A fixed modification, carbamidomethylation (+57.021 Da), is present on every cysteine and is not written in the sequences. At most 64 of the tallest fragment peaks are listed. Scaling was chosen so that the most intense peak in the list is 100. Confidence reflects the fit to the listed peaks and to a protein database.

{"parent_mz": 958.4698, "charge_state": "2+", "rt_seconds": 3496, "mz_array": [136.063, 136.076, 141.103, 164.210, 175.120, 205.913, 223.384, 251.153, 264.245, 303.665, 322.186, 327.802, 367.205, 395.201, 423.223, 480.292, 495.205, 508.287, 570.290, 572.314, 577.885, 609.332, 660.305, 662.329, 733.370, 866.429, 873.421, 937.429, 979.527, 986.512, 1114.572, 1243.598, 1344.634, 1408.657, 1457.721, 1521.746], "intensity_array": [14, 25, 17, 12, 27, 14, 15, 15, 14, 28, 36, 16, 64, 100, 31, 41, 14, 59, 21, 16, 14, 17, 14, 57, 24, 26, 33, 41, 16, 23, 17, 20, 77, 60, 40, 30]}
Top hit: VSAHITEQLGM(ox)APGGEFR (0.99)
Mods: oxidation on M11
Bonds covered: 9 of 17
Taxon: Homo sapiens
Precursor neutral mass: 1914.925 Da
Stretches of unproven order: V1-H4, E7-Q8, G10-M11, P13-E16
Assignments:
- y1, 175.120
- y2, 322.186
- y6, 662.329
- y7, 733.370
- y9, 937.429
- y13, 1408.657
- y14, 1521.746
- b4, 395.201
- b5, 508.287
- b6, 609.332
- b8, 866.429
- b9, 979.527
- y9-64, 873.421
- y10-64, 986.512
- y11-64, 1114.572
- a5, 480.292
- internal HI, 251.153

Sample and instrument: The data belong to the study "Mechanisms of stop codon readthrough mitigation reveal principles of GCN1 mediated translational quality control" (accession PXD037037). Species in the dataset: Caenorhabditis elegans and Homo sapiens. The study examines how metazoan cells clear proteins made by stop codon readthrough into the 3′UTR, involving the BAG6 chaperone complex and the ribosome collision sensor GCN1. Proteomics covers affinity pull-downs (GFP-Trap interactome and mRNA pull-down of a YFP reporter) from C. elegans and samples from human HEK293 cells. Proteins were digested with trypsin. The fragmentation method was HCD, and the measurements were made on Q Exactive HF.